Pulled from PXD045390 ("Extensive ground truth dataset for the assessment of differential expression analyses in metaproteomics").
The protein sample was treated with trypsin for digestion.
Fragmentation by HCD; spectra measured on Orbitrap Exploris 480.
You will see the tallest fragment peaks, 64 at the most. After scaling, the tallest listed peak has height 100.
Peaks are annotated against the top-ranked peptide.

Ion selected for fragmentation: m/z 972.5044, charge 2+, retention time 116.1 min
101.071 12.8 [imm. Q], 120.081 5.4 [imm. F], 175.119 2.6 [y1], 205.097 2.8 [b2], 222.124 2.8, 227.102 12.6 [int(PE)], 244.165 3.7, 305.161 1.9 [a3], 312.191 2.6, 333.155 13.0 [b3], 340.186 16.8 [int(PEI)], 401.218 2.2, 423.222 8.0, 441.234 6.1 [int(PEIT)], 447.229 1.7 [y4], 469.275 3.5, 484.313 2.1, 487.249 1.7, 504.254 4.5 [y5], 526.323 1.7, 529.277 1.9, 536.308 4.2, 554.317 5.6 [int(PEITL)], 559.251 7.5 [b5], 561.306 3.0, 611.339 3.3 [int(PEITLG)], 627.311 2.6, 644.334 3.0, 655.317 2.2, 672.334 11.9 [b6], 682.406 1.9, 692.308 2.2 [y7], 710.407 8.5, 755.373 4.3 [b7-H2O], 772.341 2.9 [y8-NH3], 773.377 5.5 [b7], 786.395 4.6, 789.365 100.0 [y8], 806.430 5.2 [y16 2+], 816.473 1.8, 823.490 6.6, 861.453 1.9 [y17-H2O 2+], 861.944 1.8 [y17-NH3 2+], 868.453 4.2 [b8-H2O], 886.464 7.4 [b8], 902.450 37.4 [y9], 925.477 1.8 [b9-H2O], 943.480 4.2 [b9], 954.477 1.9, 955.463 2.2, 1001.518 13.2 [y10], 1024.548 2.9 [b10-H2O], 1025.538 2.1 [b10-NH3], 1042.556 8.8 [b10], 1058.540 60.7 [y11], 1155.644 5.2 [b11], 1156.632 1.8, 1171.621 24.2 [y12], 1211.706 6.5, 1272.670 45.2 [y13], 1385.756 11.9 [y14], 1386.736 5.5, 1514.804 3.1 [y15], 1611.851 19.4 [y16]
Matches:
1. FGQPEITLGVIPGMGGSQR 99%
Modified residues: none
Elemental formula: C85H138N24O26S
Calculated mass: 1942.9935 Da
Error: +0.4 ppm
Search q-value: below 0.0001
Measured neutral mass: 1942.994 Da